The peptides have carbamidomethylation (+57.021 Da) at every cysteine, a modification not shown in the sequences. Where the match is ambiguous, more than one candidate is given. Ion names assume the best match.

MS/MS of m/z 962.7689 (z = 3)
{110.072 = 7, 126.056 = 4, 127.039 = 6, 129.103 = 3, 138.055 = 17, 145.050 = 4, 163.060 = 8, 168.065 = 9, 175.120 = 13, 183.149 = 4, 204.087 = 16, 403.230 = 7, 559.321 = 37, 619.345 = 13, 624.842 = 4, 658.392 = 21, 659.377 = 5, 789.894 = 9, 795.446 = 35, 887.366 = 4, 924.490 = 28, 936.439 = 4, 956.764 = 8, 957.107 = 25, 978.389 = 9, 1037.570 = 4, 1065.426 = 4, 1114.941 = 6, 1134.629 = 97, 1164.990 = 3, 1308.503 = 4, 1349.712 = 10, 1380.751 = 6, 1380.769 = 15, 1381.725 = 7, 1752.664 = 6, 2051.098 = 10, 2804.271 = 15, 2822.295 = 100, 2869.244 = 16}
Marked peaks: 175.120 -> y1; 403.230 -> y3; 559.321 -> y5; 658.392 -> y6; 795.446 -> y7; 924.490 -> y8; 1037.570 -> y9; 1134.629 -> y10; 624.842 -> y11^2; 1349.712 -> y12; 789.894 -> y15^2; 978.389 -> b8; 1065.426 -> b9; 1308.503 -> b12; 1752.664 -> b17; 1114.941 -> b21^2; 956.764 -> precursor-18^3; 957.107 -> precursor-17^3; 110.072 -> imm(H)
Suggested sequence: RQSNM[Oxidation]SEESGGEGGDTNPLEHVGVVER
Reliability: near certain, 99%
Mods: oxidation on M5
Elemental formula: C114H184N38O48S
Monoisotopic mass: 2885.2846 Da
Bonds covered: 13 of 26
Protein's organism: Trypanosoma brucei
Specificity: one end was not made by the enzyme
Order not fixed by the main ion series: R1-E8, G10-E12, G13-D15, G23-V24, V25-E26

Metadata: Source organism: Trypanosoma brucei. Sample conditions: material: cells; time: bloodstream form. The peptides come from proteins digested with trypsin. Acquisition was done on Q Exactive. Multiply charged fragments may be listed at their singly charged m/z, since the data were charge-deconvoluted.